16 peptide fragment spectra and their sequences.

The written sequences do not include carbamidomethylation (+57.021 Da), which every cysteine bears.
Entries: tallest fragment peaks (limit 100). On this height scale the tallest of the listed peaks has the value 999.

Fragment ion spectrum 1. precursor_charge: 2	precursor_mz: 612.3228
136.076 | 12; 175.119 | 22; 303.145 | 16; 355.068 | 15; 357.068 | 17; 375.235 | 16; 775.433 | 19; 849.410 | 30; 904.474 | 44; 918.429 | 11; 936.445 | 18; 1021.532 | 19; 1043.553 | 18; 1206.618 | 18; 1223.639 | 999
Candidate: YRESALESIR - 0.99
Chemical formula: C52H86N16O18
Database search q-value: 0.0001
Fragment annotation:
* 136.08 = imm Y
* 175.12 = y1+
* 303.15 = b2-NH3+
* 375.24 = y3+
* 775.43 = y7+
* 849.41 = b7+
* 904.47 = y8+
* 918.43 = b8-H2O+
* 936.45 = b8+
* 1043.55 = y9-NH3+
* 1223.64 = prec+

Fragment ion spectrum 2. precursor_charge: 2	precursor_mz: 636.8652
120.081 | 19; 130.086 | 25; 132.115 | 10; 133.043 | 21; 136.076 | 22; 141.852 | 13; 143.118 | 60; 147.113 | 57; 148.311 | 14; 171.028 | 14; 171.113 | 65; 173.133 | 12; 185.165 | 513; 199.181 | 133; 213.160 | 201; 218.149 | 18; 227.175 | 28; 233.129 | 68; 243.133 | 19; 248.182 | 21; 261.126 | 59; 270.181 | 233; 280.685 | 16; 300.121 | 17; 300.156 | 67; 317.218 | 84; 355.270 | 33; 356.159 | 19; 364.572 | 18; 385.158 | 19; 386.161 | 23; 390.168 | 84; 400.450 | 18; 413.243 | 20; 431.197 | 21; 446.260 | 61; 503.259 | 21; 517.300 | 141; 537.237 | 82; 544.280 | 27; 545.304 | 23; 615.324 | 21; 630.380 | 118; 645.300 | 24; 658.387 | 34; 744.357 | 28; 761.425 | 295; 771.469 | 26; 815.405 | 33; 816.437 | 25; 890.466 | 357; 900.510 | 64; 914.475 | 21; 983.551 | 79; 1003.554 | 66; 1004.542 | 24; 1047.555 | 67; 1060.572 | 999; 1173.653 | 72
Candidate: VLGLEMIAEAVK - 0.99
Chemical formula: C57H101N13O17S
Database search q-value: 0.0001
Fragment annotation:
* 130.09 = y1-NH3+
* 143.12 = internal-LG-CO
* 147.11 = y1+
* 171.11 = internal-LG
* 185.17 = a2+
* 213.16 = b2+
* 243.13 = internal-LE
* 270.18 = b3+
* 300.16 = internal-GLE
* 317.22 = y3+
* 413.24 = internal-LGLE
* 431.20 = internal-GLEM
* 446.26 = y4+
* 517.30 = y5+
* 630.38 = y6+
* 761.43 = y7+
* 890.47 = y8+
* 1003.55 = y9+
* 1060.57 = y10+
* 1173.65 = y11+

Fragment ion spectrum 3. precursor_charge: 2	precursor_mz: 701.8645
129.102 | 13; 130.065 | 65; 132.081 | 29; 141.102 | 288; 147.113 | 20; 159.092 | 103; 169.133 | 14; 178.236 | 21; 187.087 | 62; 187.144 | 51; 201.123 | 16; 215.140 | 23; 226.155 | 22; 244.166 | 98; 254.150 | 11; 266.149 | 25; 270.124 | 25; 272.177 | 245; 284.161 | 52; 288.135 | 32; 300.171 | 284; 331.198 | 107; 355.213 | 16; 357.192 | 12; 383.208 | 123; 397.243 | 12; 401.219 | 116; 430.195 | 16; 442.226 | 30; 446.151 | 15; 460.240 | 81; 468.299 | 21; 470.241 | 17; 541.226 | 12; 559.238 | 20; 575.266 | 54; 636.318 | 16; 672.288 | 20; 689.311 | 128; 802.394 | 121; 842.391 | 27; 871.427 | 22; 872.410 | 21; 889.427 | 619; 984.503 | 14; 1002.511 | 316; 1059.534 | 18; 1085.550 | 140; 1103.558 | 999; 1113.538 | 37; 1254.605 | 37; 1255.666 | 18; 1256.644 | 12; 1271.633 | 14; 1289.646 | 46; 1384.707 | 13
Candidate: IWTISLNDESPK - 0.99
Chemical formula: C63H99N15O21
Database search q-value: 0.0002
Fragment annotation:
* 129.10 = y1-H2O+
* 147.11 = y1+
* 159.09 = imm W
* 187.14 = internal-TI-CO
* 201.12 = internal-IS
* 215.14 = internal-TI
* 226.16 = y2-H2O+
* 244.17 = y2+
* 270.12 = internal-WT-H2O
* 272.18 = a2+
* 288.14 = internal-WT
* 300.17 = b2+
* 331.20 = y3+
* 383.21 = b3-H2O+
* 401.22 = b3+
* 430.20 = internal-SLND
* 442.23 = y4-H2O+
* 446.15 = internal-NDES
* 460.24 = y4+
* 575.27 = y5+
* 636.32 = y11-H2O++
* 672.29 = y6-NH3+
* 689.31 = y6+
* 802.39 = y7+
* 889.43 = y8+
* 984.50 = y9-H2O+
* 1002.51 = y9+
* 1085.55 = y10-H2O+
* 1103.56 = y10+
* 1271.63 = y11-H2O+
* 1289.65 = y11+

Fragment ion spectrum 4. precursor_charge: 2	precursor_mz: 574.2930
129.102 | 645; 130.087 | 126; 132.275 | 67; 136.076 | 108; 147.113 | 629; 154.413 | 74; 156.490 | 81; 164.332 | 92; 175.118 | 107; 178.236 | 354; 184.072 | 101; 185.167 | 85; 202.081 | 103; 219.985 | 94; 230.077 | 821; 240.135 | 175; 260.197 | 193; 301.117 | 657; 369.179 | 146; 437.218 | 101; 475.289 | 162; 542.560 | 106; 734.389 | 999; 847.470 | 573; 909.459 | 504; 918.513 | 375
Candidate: NDAICVSQLK - 0.99
Chemical formula: C47H82N14O17S
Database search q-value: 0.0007
Fragment annotation:
* 129.10 = y1-H2O+
* 130.09 = y1-NH3+
* 147.11 = y1+
* 202.08 = a2+
* 230.08 = b2+
* 260.20 = y2+
* 301.12 = b3+
* 475.29 = y4+
* 734.39 = y6+
* 847.47 = y7+
* 918.51 = y8+

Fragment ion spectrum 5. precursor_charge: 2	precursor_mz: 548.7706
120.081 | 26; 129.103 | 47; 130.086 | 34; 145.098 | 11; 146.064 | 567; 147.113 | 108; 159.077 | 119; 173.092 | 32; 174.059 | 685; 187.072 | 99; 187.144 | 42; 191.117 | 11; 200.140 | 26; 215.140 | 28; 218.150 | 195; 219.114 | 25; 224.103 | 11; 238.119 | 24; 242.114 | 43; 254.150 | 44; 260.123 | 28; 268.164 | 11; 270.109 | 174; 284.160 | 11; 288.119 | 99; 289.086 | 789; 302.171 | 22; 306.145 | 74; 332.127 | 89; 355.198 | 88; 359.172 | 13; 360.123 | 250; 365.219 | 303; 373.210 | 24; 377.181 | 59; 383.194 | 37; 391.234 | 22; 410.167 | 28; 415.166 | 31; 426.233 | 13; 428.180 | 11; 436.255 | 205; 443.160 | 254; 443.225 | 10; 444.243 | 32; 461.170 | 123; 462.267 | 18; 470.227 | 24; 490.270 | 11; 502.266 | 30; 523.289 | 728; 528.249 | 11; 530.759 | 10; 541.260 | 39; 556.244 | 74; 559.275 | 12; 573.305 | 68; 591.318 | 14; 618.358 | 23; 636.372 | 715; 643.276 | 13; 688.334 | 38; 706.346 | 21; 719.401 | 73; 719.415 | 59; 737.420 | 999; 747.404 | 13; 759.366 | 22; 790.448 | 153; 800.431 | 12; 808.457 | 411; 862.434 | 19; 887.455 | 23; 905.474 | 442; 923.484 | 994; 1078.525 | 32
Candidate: [Acetyl]-MDATLSAFAK - 0.99
Chemical formula: C48H77N11O16S
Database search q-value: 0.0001
Fragment annotation:
* 120.08 = imm F
* 129.10 = y1-H2O+
* 130.09 = y1-NH3+
* 145.10 = internal-AT-CO
* 146.06 = a1+
* 147.11 = y1+
* 159.08 = internal-SA
* 173.09 = internal-AT
* 174.06 = b1+
* 187.07 = internal-DA
* 187.14 = internal-TL-CO
* 191.12 = internal-AF-CO
* 200.14 = y2-H2O+
* 215.14 = internal-TL
* 218.15 = y2+
* 219.11 = internal-AF
* 270.11 = internal-DAT-H2O
* 284.16 = internal-TLS-H2O
* 288.12 = internal-DAT
* 289.09 = b2+
* 302.17 = internal-TLS
* 306.15 = internal-SAF
* 332.13 = a3+
* 360.12 = b3+
* 365.22 = y3+
* 373.21 = internal-ATLS
* 377.18 = internal-SAFA
* 436.26 = y4+
* 443.16 = b4-H2O+
* 461.17 = b4+
* 523.29 = y5+
* 556.24 = b5-H2O+
* 618.36 = y6-H2O+
* 636.37 = y6+
* 643.28 = b6-H2O+
* 719.42 = y7-H2O+
* 737.42 = y7+
* 790.45 = y8-H2O+
* 808.46 = y8+
* 905.47 = y9-H2O+
* 923.48 = y9+

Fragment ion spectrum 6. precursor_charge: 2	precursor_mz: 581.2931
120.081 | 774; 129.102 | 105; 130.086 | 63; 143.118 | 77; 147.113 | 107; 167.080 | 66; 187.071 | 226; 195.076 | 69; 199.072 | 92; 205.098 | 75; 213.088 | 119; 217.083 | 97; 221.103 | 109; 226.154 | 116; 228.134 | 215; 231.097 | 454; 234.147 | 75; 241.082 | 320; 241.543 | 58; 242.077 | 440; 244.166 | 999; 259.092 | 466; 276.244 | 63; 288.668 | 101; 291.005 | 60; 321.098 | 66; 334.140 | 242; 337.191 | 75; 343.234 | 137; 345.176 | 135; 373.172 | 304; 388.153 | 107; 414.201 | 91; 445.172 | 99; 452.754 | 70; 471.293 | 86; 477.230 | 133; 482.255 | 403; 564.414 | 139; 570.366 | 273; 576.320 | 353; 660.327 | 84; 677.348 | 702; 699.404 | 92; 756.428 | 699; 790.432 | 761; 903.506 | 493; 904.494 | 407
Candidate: EEFGEVQVPK - 0.99
Chemical formula: C52H80N12O18
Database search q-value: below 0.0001
Fragment annotation:
* 120.08 = imm F
* 129.10 = y1-H2O+
* 130.09 = y1-NH3+
* 147.11 = y1+
* 187.07 = internal-GE
* 205.10 = internal-FG
* 226.15 = y2-H2O+
* 228.13 = internal-VQ
* 231.10 = a2+
* 241.08 = b2-H2O+
* 244.17 = y2+
* 259.09 = b2+
* 334.14 = internal-EFG
* 343.23 = y3+
* 388.15 = b3-H2O+
* 414.20 = internal-GEVQ
* 445.17 = b4-H2O+
* 471.29 = y4+
* 570.37 = y5+
* 699.40 = y6+
* 756.43 = y7+
* 903.51 = y8+

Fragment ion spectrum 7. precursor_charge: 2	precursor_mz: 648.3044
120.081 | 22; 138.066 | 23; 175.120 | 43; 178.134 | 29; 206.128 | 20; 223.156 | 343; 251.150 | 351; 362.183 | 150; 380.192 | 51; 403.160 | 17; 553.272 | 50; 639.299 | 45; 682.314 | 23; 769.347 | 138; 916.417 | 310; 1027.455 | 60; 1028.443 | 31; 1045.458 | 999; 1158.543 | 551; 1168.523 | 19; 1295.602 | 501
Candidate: HLEFSESQYR - 0.99
Chemical formula: C57H82N16O19
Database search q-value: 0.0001
Fragment annotation:
* 120.08 = imm F
* 175.12 = y1+
* 223.16 = a2+
* 251.15 = b2+
* 362.18 = b3-H2O+
* 380.19 = b3+
* 553.27 = y4+
* 639.30 = prec-H2O++
* 682.31 = y5+
* 769.35 = y6+
* 916.42 = y7+
* 1027.46 = y8-H2O+
* 1045.46 = y8+
* 1158.54 = y9+
* 1295.60 = prec+

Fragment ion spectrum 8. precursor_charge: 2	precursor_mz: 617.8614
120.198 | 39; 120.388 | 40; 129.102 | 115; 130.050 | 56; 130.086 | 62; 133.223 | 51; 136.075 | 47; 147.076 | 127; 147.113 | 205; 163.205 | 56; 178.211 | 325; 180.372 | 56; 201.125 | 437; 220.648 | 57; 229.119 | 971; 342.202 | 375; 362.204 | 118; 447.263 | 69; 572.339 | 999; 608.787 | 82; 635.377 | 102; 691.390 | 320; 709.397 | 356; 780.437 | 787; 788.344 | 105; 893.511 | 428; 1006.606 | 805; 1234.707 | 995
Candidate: VELLAHPLSQK - 0.99
Chemical formula: C56H95N15O16
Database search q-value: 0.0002
Fragment annotation:
* 129.10 = y1-H2O+
* 130.09 = y1-NH3+
* 147.11 = y1+
* 201.13 = a2+
* 229.12 = b2+
* 342.20 = b3+
* 362.20 = y3+
* 447.26 = y8++
* 572.34 = y5+
* 691.39 = y6-H2O+
* 709.40 = y6+
* 780.44 = y7+
* 1006.61 = y9+

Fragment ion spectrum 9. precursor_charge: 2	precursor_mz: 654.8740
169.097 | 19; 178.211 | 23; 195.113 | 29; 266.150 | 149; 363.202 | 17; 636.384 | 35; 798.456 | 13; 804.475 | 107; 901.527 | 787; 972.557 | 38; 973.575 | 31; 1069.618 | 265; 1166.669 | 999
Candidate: AAPPAPPAPVAPPR - 0.90
Chemical formula: C61H97N17O15
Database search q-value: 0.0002
Fragment annotation:
* 169.10 = internal-AP
* 195.11 = internal-PP
* 266.15 = internal-APP
* 363.20 = internal-PPAP
* 636.38 = y6+
* 804.48 = y8+
* 901.53 = y9+
* 972.56 = y10+
* 1069.62 = y11+
* 1166.67 = y12+

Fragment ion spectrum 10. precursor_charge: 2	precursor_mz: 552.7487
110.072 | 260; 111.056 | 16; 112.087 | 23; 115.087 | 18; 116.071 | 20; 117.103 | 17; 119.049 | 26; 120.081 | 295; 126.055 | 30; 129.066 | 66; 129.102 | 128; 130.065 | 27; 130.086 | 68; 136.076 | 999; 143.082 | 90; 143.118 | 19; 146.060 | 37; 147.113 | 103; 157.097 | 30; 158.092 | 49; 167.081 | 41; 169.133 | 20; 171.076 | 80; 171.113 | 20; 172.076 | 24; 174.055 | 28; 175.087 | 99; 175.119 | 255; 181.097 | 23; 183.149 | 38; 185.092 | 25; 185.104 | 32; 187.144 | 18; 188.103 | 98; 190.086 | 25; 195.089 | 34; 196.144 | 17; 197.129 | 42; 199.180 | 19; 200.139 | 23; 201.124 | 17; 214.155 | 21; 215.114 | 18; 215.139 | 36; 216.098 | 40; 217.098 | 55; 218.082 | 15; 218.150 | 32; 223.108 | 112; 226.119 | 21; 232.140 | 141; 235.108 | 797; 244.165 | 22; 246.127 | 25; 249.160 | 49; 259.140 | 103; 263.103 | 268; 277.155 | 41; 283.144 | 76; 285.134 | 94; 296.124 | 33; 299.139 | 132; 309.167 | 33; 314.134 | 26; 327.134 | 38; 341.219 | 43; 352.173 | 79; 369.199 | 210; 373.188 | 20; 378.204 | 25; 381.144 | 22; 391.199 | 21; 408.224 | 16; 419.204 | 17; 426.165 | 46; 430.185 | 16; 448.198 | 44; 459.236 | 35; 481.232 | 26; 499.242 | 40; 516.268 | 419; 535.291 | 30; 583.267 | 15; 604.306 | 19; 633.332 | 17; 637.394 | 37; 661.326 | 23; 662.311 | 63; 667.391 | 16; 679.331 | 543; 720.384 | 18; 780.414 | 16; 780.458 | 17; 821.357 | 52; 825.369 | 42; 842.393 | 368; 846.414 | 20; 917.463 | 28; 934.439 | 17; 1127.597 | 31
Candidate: DFYYFHGR - 0.99
Chemical formula: C54H65N13O13
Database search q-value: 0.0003
Fragment annotation:
* 110.07 = imm H
* 112.09 = imm R-NH3
* 120.08 = imm F
* 136.08 = imm Y
* 158.09 = y1-NH3+
* 175.12 = y1+
* 195.09 = internal-HG
* 215.11 = y2-NH3+
* 232.14 = y2+
* 235.11 = a2+
* 263.10 = b2+
* 285.13 = internal-FH
* 299.14 = internal-YY-CO
* 327.13 = internal-YY
* 352.17 = y3-NH3+
* 369.20 = y3+
* 426.17 = b3+
* 448.20 = internal-YFH
* 499.24 = y4-NH3+
* 516.27 = y4+
* 662.31 = y5-NH3+
* 679.33 = y5+
* 825.37 = y6-NH3+
* 842.39 = y6+

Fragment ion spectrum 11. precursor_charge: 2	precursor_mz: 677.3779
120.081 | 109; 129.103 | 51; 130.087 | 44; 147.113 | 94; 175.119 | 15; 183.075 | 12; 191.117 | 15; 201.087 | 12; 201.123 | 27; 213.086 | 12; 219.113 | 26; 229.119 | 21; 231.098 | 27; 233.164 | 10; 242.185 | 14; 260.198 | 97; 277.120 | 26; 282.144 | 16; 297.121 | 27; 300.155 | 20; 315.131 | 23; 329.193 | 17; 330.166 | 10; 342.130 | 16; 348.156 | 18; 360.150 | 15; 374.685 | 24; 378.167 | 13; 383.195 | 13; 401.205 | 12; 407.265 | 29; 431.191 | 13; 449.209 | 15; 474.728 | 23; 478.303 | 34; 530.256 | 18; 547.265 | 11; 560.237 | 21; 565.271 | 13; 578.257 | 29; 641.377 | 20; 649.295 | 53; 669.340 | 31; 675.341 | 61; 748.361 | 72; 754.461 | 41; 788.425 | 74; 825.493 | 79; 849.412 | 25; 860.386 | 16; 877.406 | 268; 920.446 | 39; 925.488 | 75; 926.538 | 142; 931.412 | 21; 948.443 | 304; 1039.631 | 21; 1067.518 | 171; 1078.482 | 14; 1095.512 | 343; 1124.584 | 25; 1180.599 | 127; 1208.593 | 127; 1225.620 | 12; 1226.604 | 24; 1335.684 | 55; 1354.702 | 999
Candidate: EANLTALQAIGPR - 0.90
Chemical formula: C58H100N18O19
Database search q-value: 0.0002
Fragment annotation:
* 175.12 = y1+
* 183.08 = b2-H2O+
* 201.09 = b2+
* 297.12 = b3-H2O+
* 315.13 = b3+
* 329.19 = y3+
* 641.38 = y6+
* 754.46 = y7+
* 825.49 = y8+
* 926.54 = y9+
* 1039.63 = y10+

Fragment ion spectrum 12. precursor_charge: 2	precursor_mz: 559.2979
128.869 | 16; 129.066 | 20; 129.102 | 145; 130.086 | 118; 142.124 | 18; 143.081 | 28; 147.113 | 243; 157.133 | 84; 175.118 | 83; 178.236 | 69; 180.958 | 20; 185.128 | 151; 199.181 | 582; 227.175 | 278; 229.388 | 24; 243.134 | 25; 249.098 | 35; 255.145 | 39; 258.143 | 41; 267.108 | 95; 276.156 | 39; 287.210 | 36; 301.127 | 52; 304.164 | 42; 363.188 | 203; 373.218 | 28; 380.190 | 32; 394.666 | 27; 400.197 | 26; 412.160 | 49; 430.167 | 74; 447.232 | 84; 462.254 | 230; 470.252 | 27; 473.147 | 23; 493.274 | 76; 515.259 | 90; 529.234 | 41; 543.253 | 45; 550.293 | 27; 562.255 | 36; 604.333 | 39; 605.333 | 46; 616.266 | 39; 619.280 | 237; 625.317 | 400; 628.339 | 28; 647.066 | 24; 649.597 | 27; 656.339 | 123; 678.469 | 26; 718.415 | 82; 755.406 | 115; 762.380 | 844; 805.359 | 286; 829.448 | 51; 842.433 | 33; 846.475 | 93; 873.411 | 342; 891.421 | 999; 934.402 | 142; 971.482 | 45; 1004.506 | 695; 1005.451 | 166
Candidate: LLEHYVSEK - 0.99
Chemical formula: C51H80N12O16
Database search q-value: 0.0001
Fragment annotation:
* 129.10 = y1-H2O+
* 130.09 = y1-NH3+
* 147.11 = y1+
* 199.18 = a2+
* 227.18 = b2+
* 243.13 = internal-LE
* 249.10 = internal-EH-H2O
* 258.14 = y2-H2O+
* 267.11 = internal-EH
* 276.16 = y2+
* 301.13 = internal-HY
* 363.19 = y3+
* 380.19 = internal-LEH
* 400.20 = internal-HYV
* 462.25 = y4+
* 493.27 = b4+
* 543.25 = internal-LEHY
* 550.29 = prec-H2O++
* 625.32 = y5+
* 656.34 = b5+
* 755.41 = b6+
* 762.38 = y6+
* 842.43 = b7+
* 873.41 = y7-H2O+
* 891.42 = y7+
* 971.48 = b8+
* 1004.51 = y8+

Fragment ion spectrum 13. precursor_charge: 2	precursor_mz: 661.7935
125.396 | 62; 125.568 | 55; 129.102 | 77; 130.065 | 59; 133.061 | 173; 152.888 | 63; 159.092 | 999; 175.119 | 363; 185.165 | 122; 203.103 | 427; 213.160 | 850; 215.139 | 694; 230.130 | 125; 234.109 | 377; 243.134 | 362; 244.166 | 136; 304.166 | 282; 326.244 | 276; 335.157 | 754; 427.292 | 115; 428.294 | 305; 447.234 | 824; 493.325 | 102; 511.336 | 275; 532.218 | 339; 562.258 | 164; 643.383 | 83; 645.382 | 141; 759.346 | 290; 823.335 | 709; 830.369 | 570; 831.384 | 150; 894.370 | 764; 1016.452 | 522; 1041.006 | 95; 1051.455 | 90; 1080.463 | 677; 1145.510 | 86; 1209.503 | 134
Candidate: IEWANM[Oxidation]DGSQR - 0.99
Chemical formula: C54H83N17O20S
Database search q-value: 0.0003
Fragment annotation:
* 159.09 = imm W
* 175.12 = y1+
* 215.14 = a2+
* 243.13 = b2+
* 447.23 = y4+
* 532.22 = y9-NH3++
* 562.26 = y5+
* 823.34 = y7+
* 894.37 = y8+
* 1016.45 = y9-CH4SO+
* 1080.46 = y9+
* 1209.50 = y10+

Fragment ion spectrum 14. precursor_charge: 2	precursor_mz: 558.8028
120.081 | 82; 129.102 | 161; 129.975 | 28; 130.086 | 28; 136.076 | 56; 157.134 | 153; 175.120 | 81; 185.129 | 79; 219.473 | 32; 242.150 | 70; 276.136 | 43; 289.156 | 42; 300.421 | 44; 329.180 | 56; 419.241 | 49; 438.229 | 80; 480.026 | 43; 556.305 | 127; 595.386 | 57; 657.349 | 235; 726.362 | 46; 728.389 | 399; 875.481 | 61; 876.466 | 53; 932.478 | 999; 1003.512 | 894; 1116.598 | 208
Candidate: IAGFATHLMR - 0.99
Chemical formula: C50H81N15O12S
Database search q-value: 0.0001
Fragment annotation:
* 120.08 = imm F
* 157.13 = a2+
* 175.12 = y1+
* 185.13 = b2+
* 242.15 = b3+
* 276.14 = internal-AGF
* 329.18 = y5++
* 419.24 = y3+
* 438.23 = y7++
* 556.31 = y4+
* 657.35 = y5+
* 728.39 = y6+
* 932.48 = y8+
* 1003.51 = y9+
* 1116.60 = prec+

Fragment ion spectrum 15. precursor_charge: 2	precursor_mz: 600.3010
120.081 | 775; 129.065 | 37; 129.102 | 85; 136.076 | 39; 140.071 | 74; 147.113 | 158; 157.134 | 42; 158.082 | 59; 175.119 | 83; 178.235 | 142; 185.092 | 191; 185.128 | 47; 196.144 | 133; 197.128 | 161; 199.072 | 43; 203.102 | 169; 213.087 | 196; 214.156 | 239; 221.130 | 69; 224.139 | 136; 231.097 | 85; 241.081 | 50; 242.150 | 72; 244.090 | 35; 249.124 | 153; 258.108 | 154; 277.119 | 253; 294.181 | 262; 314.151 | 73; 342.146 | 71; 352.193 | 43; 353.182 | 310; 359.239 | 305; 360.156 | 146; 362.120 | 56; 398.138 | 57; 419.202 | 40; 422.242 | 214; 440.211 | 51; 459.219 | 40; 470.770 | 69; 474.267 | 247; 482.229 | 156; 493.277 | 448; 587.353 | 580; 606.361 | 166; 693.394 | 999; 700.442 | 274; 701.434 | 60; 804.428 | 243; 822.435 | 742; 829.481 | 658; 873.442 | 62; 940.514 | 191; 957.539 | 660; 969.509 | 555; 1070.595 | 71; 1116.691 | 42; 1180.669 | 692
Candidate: ETFESIAGAFK - 0.99
Chemical formula: C55H82N12O18
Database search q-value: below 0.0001
Fragment annotation:
* 120.08 = imm F
* 129.07 = internal-AG
* 129.10 = y1-H2O+
* 147.11 = y1+
* 157.13 = internal-IA-CO
* 185.13 = internal-IA
* 203.10 = a2+
* 213.09 = b2-H2O+
* 221.13 = internal-TF-CO
* 231.10 = b2+
* 242.15 = internal-IAG
* 249.12 = internal-TF
* 277.12 = internal-FE
* 294.18 = y2+
* 360.16 = b3-H2O+
* 422.24 = y4+
* 493.28 = y5+
* 606.36 = y6+
* 693.39 = y7+
* 804.43 = y8-H2O+
* 822.44 = y8+
* 969.51 = y9+

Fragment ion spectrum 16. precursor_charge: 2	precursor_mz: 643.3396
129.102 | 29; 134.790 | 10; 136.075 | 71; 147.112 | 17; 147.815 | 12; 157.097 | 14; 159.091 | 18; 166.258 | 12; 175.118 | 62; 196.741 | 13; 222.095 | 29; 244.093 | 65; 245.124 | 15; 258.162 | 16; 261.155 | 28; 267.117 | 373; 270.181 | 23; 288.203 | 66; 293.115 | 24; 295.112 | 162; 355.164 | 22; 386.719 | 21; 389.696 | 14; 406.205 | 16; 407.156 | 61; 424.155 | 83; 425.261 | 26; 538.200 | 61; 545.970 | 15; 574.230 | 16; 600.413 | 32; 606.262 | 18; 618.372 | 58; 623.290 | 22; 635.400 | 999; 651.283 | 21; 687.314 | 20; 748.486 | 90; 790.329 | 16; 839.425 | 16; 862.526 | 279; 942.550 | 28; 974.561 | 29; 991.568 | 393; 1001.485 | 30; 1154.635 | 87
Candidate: MYENIPLHLR - 0.99
Chemical formula: C58H92N16O15S
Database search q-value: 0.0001
Fragment annotation:
* 136.08 = imm Y
* 175.12 = y1+
* 244.09 = internal-EN
* 267.12 = a2+
* 288.20 = y2+
* 293.12 = internal-YE
* 295.11 = b2+
* 407.16 = internal-YEN
* 424.16 = b3+
* 425.26 = y3+
* 538.20 = b4+
* 618.37 = y5-NH3+
* 623.29 = a5+
* 635.40 = y5+
* 651.28 = b5+
* 748.49 = y6+
* 862.53 = y7+
* 991.57 = y8+
* 1154.64 = y9+

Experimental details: The study's record names Spodoptera frugiperda and Trichoplusia ni. The proteins were cleaved with trypsin. Note that fragments of known charge are reported as if singly charged.